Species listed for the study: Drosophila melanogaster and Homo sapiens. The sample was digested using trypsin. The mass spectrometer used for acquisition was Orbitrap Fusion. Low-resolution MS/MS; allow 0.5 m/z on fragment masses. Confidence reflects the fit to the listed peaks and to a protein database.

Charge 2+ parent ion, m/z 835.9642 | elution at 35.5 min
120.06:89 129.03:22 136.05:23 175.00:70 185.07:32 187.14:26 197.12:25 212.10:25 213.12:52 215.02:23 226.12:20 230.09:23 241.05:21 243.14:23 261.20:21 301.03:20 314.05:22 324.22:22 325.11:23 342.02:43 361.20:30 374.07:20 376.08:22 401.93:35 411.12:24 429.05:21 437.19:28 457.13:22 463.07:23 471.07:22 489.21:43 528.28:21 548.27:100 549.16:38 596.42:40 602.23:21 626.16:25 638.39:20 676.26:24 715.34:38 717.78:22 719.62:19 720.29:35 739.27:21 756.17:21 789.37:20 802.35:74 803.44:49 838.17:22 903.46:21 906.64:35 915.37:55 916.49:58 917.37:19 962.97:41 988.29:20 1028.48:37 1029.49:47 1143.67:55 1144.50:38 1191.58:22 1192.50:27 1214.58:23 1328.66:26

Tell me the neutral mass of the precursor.
In daltons, 1669.914, from (m/z − 1.00728) × 2.

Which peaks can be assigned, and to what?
{"y1": 175.00, "y2": 361.20, "y3": 489.21, "y4": 602.23, "y5": 715.34, "y6": 802.35, "y7": 915.37, "y8": 1028.48, "y9": 1143.67, "y10": 1214.58, "y11": 1328.66, "b2": 215.02, "b4": 457.13, "b5": 528.28, "b7": 756.17, "y3-H2O": 471.07, "b2-H2O": 197.12, "b3-H2O": 325.11, "b6-NH3": 626.16, "b7-NH3": 739.27, "a2": 187.14, "a4": 429.05, "y6 isotope": 803.44, "y9 isotope": 1144.50}

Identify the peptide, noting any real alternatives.
LTQNADLLSLLQWR (0.99)

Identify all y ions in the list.
y1, y2, y3, y4, y5, y6, y7, y8, y9, y10 and y11.

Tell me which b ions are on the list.
b2, b4, b5 and b7.